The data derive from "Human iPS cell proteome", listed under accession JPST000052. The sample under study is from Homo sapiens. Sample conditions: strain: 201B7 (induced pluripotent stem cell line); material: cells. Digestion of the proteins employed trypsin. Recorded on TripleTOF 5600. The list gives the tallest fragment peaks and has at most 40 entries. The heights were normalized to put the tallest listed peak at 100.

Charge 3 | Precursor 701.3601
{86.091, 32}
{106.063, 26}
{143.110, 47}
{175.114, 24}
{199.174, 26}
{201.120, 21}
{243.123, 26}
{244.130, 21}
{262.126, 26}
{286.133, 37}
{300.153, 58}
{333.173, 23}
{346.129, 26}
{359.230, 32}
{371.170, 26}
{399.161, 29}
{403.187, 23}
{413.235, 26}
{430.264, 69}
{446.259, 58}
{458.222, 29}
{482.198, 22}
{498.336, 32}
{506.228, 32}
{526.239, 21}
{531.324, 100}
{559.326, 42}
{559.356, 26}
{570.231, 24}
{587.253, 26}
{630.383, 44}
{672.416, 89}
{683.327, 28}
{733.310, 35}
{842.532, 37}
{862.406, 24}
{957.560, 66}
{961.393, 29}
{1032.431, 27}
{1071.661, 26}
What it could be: {"GLEPDWGNYLDGLLILADK": "fairly high"}
Monoisotopic mass: 2101.0732 Da | Mass error: -7.0 ppm | Explained intensity: 39% | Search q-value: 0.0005 | Measured neutral mass: 2101.058 Da | Stretches of unproven order: G1-E3, P4-Y9, G12-L13, A17-K19
Fragment annotation: [(244.130, "y2-H2O"), (286.133, "internal LDG"), (300.153, "b3"), (333.173, "y3"), (399.161, "internal PDW"), (413.235, "internal ILAD"), (446.259, "y4"), (506.228, "internal NYLD"), (559.356, "y5"), (570.231, "internal PDWGN"), (672.416, "y6"), (842.532, "y8"), (957.560, "y9"), (1032.431, "b9")]